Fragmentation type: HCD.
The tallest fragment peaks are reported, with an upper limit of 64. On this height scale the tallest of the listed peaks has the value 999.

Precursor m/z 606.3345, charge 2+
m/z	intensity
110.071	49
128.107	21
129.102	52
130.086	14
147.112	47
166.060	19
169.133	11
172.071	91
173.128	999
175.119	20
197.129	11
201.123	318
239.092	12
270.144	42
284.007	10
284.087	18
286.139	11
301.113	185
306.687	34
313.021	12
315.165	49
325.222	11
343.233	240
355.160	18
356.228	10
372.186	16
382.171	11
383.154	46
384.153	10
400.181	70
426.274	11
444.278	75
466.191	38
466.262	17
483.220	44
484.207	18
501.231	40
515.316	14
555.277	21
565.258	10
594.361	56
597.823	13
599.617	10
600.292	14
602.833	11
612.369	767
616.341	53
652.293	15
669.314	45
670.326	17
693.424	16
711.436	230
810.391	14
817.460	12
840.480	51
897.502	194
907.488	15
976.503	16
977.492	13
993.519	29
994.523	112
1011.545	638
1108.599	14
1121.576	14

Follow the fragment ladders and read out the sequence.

The precursor appears at m/z 606.3345 with charge 2+; its neutral mass is 1210.654 Da.

y ladder from the C-terminus, baseline water + proton = 19.018:
y1 147.112: +128.094 = K
y3 343.233: +196.121 = maybe P + V; order not shown
y4 444.278: +101.045 = T
y5 515.316: +71.038 = A
y6 612.369: +97.053 = P
y7 711.436: +99.067 = V
y8 840.480: +129.044 = E
y9 897.502: +57.022 = G
y10 1011.545: +114.043 = N
From the last y ion to the whole peptide (MH+): 200.12 = maybe L/I + S, or T + V; order not shown

Reading the b ions from the N-terminus, with a proton (1.007) as the start:
b2 201.123: +200.116 = maybe L/I + S, or T + V; order not shown
b3 315.165: +114.042 = N
b4 372.186: +57.021 = G
b5 501.231: +129.045 = E
b6 600.292: +99.061 = V

What the steps support is {200.116}NGEVPAT{196.121}K; they leave the rest open.

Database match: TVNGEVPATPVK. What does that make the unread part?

200.116: TV, 200.116 by calculation
196.121: PV, 196.121 by calculation
The peptide's calculated mass is 1210.656 Da.

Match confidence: 0.99
Fragment annotation: 147.112 (y(1)), 343.233 (y(3)), 444.278 (y(4)), 515.316 (y(5)), 612.369 (y(6)), 306.687 (y(6)++), 711.436 (y(7)), 840.480 (y(8)), 897.502 (y(9)), 1011.545 (y(10)), 201.123 (b(2)), 315.165 (b(3)), 372.186 (b(4)), 501.231 (b(5)), 600.292 (b(6)), 129.102 (y(1)-H2O), 130.086 (y(1)-NH3), 325.222 (y(3)-H2O), 426.274 (y(4)-H2O), 594.361 (y(6)-H2O), 693.424 (y(7)-H2O), 994.523 (y(10)-NH3), 355.160 (b(4)-NH3), 483.220 (b(5)-H2O), 484.207 (b(5)-NH3), 173.128 (a(2)), 597.823 (precursor-NH3++), 169.133 (internal VP-CO), 172.071 (internal NG), 197.129 (internal VP), 270.144 (internal PAT), 286.139 (internal GEV), 301.113 (internal NGE), 400.181 (internal VNGE), 466.262 (internal PATPV)